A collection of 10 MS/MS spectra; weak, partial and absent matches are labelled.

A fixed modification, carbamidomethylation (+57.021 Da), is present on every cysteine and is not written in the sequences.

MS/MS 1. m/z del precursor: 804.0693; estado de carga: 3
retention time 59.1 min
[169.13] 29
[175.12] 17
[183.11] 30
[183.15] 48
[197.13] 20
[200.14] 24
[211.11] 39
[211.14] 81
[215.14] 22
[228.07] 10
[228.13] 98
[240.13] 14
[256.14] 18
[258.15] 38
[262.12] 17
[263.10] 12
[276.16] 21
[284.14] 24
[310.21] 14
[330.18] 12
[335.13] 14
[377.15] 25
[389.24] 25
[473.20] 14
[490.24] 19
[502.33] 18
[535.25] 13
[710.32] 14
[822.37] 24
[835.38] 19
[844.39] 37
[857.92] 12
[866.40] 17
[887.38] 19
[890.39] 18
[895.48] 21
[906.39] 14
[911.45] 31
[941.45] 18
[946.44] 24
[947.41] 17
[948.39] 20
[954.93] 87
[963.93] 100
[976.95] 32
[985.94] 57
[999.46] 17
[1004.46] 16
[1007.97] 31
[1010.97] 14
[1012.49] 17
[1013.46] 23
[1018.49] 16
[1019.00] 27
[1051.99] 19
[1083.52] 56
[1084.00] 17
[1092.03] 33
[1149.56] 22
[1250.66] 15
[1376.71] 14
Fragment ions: none made
Shortlist: none found

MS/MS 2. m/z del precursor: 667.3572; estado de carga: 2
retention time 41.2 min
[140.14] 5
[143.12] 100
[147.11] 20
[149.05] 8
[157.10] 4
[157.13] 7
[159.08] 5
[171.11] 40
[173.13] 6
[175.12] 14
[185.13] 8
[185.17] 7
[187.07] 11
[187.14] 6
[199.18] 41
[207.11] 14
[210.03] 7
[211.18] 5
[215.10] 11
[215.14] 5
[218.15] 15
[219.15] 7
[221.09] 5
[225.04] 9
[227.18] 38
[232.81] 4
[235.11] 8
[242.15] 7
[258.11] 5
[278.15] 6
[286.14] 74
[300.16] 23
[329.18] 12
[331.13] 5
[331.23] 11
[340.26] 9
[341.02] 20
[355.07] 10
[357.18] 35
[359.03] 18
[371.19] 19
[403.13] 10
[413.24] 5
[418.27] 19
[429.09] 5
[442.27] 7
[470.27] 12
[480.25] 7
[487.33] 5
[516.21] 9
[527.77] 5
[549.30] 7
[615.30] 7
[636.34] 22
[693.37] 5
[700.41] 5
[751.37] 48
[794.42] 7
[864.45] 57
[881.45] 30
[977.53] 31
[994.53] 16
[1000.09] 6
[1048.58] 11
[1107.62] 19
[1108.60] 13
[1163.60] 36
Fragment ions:
147.11: y1+ +K
218.15: y2+ +A
331.23: y3+ +L
418.27: y4+ +S
549.30: y5+ +M
636.34: y6+ +S
751.37: y7+ +D
864.45: y8+ +I
977.53: y9+ +L
1048.58: y10+ +A
1163.60: y11+ +D
171.11: b2+ +AV
286.14: b3+ +D
357.18: b4+ +A
470.27: b5+ +L
143.12: a2+
329.18: a4+
442.27: a5+
157.13: int. AL-CO
159.08: int. DA-CO
185.13: int. AL
187.07: int. DA
199.18: int. LI-CO
215.10: int. VD
227.18: int. LI
300.16: int. DAL
413.24: int. DALI
Shortlist:
  AVDALIDSMSLAK: 99%
Mods: none | Share of listed intensity explained: 66%

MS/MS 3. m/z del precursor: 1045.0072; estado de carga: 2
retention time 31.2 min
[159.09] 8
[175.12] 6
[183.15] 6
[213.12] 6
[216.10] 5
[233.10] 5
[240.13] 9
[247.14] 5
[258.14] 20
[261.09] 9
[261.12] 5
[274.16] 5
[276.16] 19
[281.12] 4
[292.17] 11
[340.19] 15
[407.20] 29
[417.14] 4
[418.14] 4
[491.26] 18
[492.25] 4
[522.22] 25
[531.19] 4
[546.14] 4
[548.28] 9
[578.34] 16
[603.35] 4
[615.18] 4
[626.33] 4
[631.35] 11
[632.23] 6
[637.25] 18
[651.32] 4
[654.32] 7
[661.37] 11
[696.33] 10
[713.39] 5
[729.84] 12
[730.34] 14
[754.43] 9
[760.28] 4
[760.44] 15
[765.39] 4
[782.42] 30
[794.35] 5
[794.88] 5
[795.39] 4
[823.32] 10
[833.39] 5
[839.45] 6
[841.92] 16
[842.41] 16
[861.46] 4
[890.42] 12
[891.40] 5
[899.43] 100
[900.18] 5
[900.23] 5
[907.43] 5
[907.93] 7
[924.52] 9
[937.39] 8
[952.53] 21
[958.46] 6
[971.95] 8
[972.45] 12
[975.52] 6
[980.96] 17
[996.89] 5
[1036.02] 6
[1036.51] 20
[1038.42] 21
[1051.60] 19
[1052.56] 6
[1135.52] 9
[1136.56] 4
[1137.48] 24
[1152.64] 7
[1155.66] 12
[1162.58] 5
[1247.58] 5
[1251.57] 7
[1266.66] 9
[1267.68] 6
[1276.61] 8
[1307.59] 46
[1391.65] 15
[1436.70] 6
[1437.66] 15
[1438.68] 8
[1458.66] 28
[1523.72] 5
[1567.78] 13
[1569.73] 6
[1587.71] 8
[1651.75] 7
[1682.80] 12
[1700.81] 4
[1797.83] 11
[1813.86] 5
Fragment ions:
276.16: y2+ +EK
407.20: y3+ +M
522.22: y4+ +D
637.25: y5+ +D
823.32: y6+ +W
937.39: y7+ +N
1038.42: y8+ +T
1458.66: y12+
729.84: y12++
1587.71: y13+ +E
794.35: y13++
1700.81: y14+ +I
1797.83: y15+ +P
899.43: y15++
980.96: y16++ +Y
292.17: b2+ +KY
631.35: b5+ +PIE
1051.60: b9+
1152.64: b10+ +T
1567.78: b13+ +NWD
1682.80: b14+ +D
841.92: b14++
1813.86: b15+ +M
907.43: b15++
971.95: b16++ +E
258.14: y2-H2O+
1247.58: y10-NH3+
1569.73: y13-H2O+
890.42: y15-H2O++
972.45: y16-NH3++
274.16: b2-H2O+
833.39: b14-NH3++
603.35: a5+
1036.02: parent-H2O++
1036.51: parent-NH3++
216.10: int. TN
233.10: int. ME-CO
261.09: int. ME
261.12: int. YP
340.19: int. PIE
417.14: int. WDD
159.09: immonium W
730.34: y12++ iso1
907.93: b15++ iso1
Shortlist:
  KYPIEHGIITNWDDMEK: 99%
Mods: none | Share of listed intensity explained: 54%

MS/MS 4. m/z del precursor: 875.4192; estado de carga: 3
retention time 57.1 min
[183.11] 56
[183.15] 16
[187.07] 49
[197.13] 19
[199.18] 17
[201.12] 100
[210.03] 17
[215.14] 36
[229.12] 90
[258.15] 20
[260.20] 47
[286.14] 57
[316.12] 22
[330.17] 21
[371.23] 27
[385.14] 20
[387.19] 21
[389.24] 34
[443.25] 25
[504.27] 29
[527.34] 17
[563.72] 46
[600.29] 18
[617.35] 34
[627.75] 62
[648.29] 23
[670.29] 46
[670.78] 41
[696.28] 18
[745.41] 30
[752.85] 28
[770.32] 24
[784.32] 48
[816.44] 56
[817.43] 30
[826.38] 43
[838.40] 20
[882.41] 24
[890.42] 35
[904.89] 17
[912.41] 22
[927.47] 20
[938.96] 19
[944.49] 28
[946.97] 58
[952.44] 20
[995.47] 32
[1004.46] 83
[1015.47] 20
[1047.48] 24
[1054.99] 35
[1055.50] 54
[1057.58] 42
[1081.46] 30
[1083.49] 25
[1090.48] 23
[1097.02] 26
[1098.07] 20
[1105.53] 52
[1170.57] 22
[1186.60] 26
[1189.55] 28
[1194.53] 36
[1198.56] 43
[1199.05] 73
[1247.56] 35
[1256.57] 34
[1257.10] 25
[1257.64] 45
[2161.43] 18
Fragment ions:
260.20: y2+ +LK
389.24: y3+ +E
504.27: y4+ +D
617.35: y5+ +I
745.41: y6+ +Q
816.44: y7+ +A
944.49: y8+ +Q
1057.58: y9+ +L
890.42: y15++
946.97: y16++ +L
1054.99: y18++ +TD
1105.53: y19++ +T
1198.56: y21++ +GE
229.12: b2+ +LD
286.14: b3+ +G
371.23: y3-H2O+
927.47: y8-NH3+
995.47: y17-H2O++
1097.02: y19-NH3++
1189.55: y21-H2O++
1247.56: y22-NH3++
201.12: a2+
258.15: a3+
330.17: int. TDL
1199.05: y21++ iso1
Shortlist:
  LDGETTDLQDQIAELQAQIDELK + a potassium ion in place of a proton (+37.956 Da) (site open): 90%

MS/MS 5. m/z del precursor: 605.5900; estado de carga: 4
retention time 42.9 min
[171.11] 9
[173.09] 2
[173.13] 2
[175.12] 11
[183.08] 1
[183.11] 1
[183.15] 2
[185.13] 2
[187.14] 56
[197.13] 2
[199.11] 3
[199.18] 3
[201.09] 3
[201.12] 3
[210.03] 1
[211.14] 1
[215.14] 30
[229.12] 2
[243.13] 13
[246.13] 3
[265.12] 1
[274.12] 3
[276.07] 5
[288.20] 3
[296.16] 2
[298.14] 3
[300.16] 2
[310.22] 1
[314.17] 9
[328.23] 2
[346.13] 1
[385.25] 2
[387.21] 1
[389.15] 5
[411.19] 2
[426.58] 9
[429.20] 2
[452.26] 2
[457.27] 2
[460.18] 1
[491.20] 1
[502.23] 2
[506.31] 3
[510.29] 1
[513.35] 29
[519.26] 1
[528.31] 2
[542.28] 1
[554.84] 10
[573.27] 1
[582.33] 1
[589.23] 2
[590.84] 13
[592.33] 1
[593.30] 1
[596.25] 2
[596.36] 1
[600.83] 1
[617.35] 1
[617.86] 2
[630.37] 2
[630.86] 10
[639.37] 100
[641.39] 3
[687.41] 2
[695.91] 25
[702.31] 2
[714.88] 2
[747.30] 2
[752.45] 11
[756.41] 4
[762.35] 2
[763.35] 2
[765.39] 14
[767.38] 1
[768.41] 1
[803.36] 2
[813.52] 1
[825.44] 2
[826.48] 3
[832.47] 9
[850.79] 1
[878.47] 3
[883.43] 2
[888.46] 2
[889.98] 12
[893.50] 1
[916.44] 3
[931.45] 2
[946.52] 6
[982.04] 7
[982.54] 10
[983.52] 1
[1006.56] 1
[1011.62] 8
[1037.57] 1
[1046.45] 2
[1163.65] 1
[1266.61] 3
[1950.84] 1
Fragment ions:
175.12: y1+ +R
288.20: y2+ +L
385.25: y3+ +P
513.35: y4+ +K
826.48: y7+ +PTD
590.84: y10++ +PTR
639.37: y11++ +P
426.58: y11+++
695.91: y12++ +L
752.45: y13++ +I
832.47: y14++ +C
889.98: y15++ +D
946.52: y16++ +L
982.04: y17++ +A
215.14: b2+ +TL
328.23: b3+ +L
457.27: b4+ +E
528.31: b5+ +A
641.39: b6+ +L
756.41: b7+ +D
916.44: b8+ +C
1163.65: y10-NH3+
582.33: y10-NH3++
630.37: y11-H2O++
630.86: y11-NH3++
687.41: y12-NH3++
1037.57: y18-H2O++
197.13: b2-H2O+
310.22: b3-H2O+
510.29: b5-H2O+
187.14: a2+
171.11: int. PT-CO
173.09: int. EA-CO
183.08: int. EA-H2O
183.15: int. LP-CO
185.13: int. AL
199.11: int. PT
201.09: int. EA
201.12: int. LD-CO
211.14: int. LP
229.12: int. LD
243.13: int. LE
246.13: int. CI-CO
274.12: int. CI
276.07: int. DC
296.16: int. PPT
300.16: int. ALD
314.17: int. LEA
387.21: int. CIL
389.15: int. LDC
452.26: int. PPTR
460.18: int. ALDC
982.54: y17++ iso1
Shortlist:
  TLLEALDCILPPTRPTDKPLR: 99%
Mods: only the fixed ones | Share of listed intensity explained: 81%

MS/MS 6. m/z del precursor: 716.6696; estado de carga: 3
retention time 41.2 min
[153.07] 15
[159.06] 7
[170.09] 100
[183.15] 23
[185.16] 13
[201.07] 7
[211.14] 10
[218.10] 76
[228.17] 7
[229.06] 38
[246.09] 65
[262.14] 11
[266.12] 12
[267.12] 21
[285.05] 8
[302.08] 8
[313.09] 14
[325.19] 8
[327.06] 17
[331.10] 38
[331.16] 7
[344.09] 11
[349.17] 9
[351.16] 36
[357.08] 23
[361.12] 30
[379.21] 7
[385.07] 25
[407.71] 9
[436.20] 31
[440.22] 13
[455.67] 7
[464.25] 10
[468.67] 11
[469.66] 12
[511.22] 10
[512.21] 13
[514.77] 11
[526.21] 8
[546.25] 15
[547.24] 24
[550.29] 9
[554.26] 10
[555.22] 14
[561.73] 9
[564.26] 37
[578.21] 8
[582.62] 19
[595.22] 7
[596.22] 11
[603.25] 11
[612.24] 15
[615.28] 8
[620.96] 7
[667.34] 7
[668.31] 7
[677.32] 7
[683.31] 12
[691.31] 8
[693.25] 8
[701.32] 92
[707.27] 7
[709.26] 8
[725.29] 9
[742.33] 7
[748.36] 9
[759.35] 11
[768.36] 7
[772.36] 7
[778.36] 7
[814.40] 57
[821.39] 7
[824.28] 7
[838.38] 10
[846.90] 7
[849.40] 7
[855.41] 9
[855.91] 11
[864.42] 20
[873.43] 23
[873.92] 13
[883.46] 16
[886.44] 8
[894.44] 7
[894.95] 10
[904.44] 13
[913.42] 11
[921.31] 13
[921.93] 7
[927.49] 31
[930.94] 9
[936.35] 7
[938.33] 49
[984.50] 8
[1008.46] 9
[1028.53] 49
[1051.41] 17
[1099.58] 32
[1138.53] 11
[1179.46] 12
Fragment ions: none made
Shortlist: unassigned

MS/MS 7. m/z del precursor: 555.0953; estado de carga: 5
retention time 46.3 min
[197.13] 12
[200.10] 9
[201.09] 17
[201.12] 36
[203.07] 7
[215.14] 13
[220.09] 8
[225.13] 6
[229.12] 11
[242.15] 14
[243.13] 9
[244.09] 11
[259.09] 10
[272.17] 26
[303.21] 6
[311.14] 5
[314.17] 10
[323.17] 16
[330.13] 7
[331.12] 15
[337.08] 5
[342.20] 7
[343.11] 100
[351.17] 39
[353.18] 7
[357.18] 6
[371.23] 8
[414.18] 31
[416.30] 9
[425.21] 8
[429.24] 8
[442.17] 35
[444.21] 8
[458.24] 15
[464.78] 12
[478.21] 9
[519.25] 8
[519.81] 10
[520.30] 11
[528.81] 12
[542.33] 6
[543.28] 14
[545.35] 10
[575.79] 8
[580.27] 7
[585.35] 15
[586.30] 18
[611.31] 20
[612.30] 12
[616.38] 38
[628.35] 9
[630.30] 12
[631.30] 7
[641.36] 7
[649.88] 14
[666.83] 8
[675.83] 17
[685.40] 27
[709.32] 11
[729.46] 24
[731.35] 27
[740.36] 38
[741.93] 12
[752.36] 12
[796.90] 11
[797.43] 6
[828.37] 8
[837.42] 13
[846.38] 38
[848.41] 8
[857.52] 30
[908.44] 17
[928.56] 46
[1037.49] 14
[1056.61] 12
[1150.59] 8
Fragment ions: none made
Shortlist: unknown

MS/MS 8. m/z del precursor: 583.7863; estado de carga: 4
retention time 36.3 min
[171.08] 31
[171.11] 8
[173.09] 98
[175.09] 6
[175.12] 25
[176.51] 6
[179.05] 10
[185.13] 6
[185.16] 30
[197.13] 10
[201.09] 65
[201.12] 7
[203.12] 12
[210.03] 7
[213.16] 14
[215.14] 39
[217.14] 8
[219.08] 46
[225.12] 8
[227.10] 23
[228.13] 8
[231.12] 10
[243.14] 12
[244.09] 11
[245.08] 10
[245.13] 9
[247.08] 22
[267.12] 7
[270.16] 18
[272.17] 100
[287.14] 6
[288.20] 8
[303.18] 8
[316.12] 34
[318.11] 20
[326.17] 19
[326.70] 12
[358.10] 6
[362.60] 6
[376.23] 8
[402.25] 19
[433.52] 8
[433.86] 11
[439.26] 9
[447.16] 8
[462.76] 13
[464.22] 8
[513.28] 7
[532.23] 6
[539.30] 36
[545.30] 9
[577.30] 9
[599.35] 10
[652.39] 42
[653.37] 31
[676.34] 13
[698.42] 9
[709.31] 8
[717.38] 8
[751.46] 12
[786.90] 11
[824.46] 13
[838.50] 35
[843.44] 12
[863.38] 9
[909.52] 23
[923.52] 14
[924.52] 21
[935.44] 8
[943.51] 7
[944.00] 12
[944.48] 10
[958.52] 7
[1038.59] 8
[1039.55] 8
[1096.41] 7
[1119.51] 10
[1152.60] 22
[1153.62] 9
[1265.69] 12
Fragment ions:
175.12: y1+ +R
288.20: y2+ +L
402.25: y3+ +N
539.30: y4+ +H
270.16: y4++
652.39: y5+ +L
326.70: y5++
751.46: y6+ +V
376.23: y6++
838.50: y7+ +S
909.52: y8+ +A
1038.59: y9+ +E
1152.60: y10+ +N
1265.69: y11+ +L
201.12: a2+
Shortlist:
  VEDM(ox)AELTCLNEASVLHNLR isolated at M+2: 98%
Mods: oxidation on M4 | Share of listed intensity explained: 22%

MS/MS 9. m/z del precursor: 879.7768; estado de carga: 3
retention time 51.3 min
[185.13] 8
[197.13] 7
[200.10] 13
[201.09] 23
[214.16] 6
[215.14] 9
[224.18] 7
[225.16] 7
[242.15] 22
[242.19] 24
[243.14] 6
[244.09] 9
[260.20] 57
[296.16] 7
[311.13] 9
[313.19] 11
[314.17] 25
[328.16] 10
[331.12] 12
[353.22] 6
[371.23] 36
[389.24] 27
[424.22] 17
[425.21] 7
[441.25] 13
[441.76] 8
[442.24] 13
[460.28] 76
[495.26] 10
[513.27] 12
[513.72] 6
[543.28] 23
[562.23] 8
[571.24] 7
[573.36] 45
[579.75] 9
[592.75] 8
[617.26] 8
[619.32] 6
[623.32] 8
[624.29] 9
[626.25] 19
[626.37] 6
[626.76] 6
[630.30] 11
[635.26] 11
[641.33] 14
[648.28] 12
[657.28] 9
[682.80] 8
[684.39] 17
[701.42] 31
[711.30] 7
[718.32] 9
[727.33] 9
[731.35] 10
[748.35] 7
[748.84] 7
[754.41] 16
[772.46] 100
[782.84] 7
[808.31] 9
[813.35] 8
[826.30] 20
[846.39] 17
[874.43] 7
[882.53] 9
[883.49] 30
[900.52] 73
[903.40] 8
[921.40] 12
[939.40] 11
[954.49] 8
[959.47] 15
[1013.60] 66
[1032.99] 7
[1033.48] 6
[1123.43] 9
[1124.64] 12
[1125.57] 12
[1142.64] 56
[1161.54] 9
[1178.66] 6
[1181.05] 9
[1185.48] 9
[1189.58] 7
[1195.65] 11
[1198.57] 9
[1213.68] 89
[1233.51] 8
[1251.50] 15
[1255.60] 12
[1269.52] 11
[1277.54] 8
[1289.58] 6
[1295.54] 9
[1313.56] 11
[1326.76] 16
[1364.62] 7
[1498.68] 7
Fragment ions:
260.20: y2+ +LK
389.24: y3+ +E
460.28: y4+ +A
573.36: y5+ +I
701.42: y6+ +Q
772.46: y7+ +A
900.52: y8+ +Q
1013.60: y9+ +L
1142.64: y10+ +E
1213.68: y11+ +A
1326.76: y12+ +I
1198.57: y22++
242.19: b2+ +KL
371.23: b3+ +E
543.28: b5+ +GD
630.30: b6+ +S
731.35: b7+ +T
846.39: b8+ +D
959.47: b9+ +L
748.35: b14++
1032.99: b19++
1189.58: b22++ +IAE
684.39: y6-NH3+
883.49: y8-NH3+
441.76: y8-H2O++
1124.64: y10-H2O+
1195.65: y11-H2O+
224.18: b2-H2O+
225.16: b2-NH3+
353.22: b3-H2O+
1181.05: b22-NH3++
185.13: int. IA
200.10: int. QA
201.09: int. AE
214.16: int. QI-CO
215.14: int. LE-CO
242.15: int. QI
243.14: int. LE
296.16: int. IAE-H2O
313.19: int. QIA
314.17: int. IAE
328.16: int. QAQ
441.25: int. LQAQ
Shortlist:
  KLEGDSTDLSDQIAELQAQIAELK and a sodium ion in place of a proton (+21.982 Da), position not fixed by the fragments: 90%

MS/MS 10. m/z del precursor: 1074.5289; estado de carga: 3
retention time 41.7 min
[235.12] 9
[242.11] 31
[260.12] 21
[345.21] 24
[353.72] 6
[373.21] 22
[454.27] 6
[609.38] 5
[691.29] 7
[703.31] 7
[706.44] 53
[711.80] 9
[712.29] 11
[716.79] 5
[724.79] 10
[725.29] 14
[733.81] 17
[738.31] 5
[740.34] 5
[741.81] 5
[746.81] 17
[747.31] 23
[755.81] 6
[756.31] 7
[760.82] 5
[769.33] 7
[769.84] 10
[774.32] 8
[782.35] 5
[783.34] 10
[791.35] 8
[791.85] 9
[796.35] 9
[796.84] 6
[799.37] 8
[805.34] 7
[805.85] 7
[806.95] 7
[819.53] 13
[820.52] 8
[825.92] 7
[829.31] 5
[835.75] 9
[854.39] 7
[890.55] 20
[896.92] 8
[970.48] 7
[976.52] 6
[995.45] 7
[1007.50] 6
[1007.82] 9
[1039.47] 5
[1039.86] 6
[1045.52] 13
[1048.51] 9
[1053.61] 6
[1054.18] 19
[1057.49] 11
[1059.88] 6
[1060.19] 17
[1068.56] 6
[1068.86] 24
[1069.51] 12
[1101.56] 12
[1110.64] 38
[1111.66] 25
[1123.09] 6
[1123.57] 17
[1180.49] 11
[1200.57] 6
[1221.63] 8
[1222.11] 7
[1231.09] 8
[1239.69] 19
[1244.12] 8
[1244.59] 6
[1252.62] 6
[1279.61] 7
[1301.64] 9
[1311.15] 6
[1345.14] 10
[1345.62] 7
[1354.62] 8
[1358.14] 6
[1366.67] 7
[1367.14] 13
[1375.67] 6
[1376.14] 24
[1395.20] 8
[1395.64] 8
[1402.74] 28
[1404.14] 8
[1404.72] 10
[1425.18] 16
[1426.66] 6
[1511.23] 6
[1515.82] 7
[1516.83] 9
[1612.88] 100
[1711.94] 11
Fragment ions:
609.38: y5+
706.44: y6+ +P
353.72: y6++
819.53: y7+ +L
890.55: y8+ +A
1053.61: y9+ +Y
1110.64: y10+ +G
1239.69: y11+ +E
1402.74: y12+ +Y
1515.82: y13+ +I
1612.88: y14+ +P
806.95: y14++
1711.94: y15+ +V
1252.62: y23++
1375.67: y25++ +MD
1425.18: y26++ +V
260.12: b3+ +TTG
373.21: b4+ +I
755.81: b15++
805.34: b16++ +V
345.21: y6-NH3++
1200.57: y22-NH3++
1244.12: y23-NH3++
1301.64: y24-NH3++
1366.67: y25-H2O++
1367.14: y25-NH3++
242.11: b3-H2O+
454.27: b5-H2O+
746.81: b15-H2O++
796.35: b16-H2O++
1068.86: parent-NH3+++
235.12: int. PH
747.31: b15-H2O++ iso1
756.31: b15++ iso1
1516.83: y13+ iso1
Shortlist:
  TTGIVMDSGDGVTHTVPIYEGYALPHAILR and a potassium ion in place of a proton (+37.956 Da), position not fixed by the fragments: 90%

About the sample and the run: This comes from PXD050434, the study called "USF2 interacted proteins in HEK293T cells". The sample was obtained from Homo sapiens. USF2 was identified as a repressor of lysosomal genes, and this study seeks its co-repressor complex. GFP-tagged USF2 was overexpressed in HEK293T cells and pulled down with GFP-Trap beads, and the co-purified proteins were identified by LC-MS/MS. Conditions of this sample: strain: HEK293T; material: cells; genotype: overexpression of GFP-USF2; treatment: GFP-Trap pull-down (bait GFP-USF2); extract: GFP-Trap eluate. The peptides come from proteins digested with trypsin. These are HCD spectra acquired on Orbitrap Exploris 240.